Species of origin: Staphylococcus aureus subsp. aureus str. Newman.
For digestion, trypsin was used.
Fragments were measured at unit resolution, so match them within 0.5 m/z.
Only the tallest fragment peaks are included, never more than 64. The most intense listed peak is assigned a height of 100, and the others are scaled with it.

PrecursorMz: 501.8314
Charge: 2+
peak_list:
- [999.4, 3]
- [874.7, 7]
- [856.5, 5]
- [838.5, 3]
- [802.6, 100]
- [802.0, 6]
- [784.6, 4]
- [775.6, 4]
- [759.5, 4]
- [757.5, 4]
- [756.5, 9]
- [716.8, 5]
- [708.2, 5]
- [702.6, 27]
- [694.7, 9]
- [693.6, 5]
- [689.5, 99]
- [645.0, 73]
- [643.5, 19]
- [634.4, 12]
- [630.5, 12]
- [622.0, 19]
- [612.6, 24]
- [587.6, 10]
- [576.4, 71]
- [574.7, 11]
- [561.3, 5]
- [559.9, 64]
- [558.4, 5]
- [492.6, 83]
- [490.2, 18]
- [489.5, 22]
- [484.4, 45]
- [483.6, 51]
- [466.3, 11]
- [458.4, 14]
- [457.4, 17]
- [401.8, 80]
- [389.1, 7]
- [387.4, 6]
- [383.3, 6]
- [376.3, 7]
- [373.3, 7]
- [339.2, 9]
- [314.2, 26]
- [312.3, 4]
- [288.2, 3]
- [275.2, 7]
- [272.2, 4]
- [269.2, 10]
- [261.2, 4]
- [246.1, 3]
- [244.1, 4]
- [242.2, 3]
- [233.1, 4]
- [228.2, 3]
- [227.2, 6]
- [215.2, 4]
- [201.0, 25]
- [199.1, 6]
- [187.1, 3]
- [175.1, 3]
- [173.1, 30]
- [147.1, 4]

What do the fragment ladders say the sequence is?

Precursor m/z 501.8314 at 2+ works out to 1001.648 Da neutral mass.

y fragments, read from the C-terminus, starting with one water and one proton (19.018):
y1 147.1: +128.1 = K/Q
y2 275.2: +128.1 = K/Q
y3 376.3: +101.1 = T
y4 489.5: +113.2 = L/I
y5 576.4: +86.9 = S
y6 689.5: +113.1 = L/I
y7 802.6: +113.1 = L/I
Between the last y ion and the whole peptide (MH+): 200.1 = tentatively A + E, or C + P, or L/I + S, or T + V, order unknown

b series from the N-terminal end, starting value H+ (1.007):
b2 201.0: +200.0 = tentatively A + E, or C + P, or L/I + S, or T + V, order unknown
b3 314.2: +113.2 = L/I
b ion 856.5: +542.3 = a gap, not read here
Going from the last b ion to the whole peptide (MH+ minus water): 128.1 = K/Q

Reading, N- to C-terminus: {200.0}LLSLT(K/Q)(K/Q) (unresolved stretches are given as masses). L = Leu or Ile.

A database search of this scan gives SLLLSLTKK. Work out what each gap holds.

SL accounts for the 200.0 gap (calc. 200.116).
Whole peptide: calculated 1001.648 Da, measured 1001.648.

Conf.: 99%
Assigned peaks: 802.6 y7, 689.5 y6, 492.6 p-H2O++, 401.8 y7++, 576.4 y5, 173.1 a2, 314.2 b3, 201.0 b2, 489.5 y4, 376.3 y3, 275.2 y2, 558.4 y5-H2O, 856.5 b8, 147.1 y1, 784.6 y7-H2O, 838.5 b8-H2O